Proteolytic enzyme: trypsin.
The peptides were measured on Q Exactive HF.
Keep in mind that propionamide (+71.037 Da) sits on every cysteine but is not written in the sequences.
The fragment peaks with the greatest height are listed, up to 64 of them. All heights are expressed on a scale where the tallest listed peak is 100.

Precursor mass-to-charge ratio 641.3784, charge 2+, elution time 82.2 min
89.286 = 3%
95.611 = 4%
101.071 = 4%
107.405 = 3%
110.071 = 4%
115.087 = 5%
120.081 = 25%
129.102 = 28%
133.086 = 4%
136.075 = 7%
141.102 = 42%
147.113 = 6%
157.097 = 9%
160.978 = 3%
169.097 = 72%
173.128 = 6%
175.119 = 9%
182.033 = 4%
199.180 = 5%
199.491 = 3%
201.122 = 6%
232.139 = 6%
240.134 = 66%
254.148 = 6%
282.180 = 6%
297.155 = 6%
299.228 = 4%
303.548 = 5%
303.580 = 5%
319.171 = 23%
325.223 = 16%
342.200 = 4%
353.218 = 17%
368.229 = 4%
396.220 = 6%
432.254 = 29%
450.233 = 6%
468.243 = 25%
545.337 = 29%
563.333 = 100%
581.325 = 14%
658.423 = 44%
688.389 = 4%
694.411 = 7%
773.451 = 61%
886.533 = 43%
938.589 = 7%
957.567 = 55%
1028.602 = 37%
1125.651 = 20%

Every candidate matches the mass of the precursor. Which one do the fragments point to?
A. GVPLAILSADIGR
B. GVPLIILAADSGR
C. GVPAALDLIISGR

The answer is C. Series b and y, matched ions: 7 for A, 8 for B and 15 for C.

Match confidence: 0.99
Peak assignments: a2 (129.102); int PA-CO (141.102); b2 (157.097); int PA (169.097); int IS-CO (173.128); y1 (175.119); int IS (201.122); y2 (232.139); int PAA (240.134); b3 (254.148); y3 (319.171); int LDL (342.200); int PAAL (353.218); a5 (368.229); b5 (396.220); y4 (432.254); int PAALD (468.243); y5 (545.337); y11(2+) (563.333); int PAALDL (581.325); y6 (658.423); y7 (773.451); y8 (886.533); y9 (957.567); y10 (1028.602); y11 (1125.651)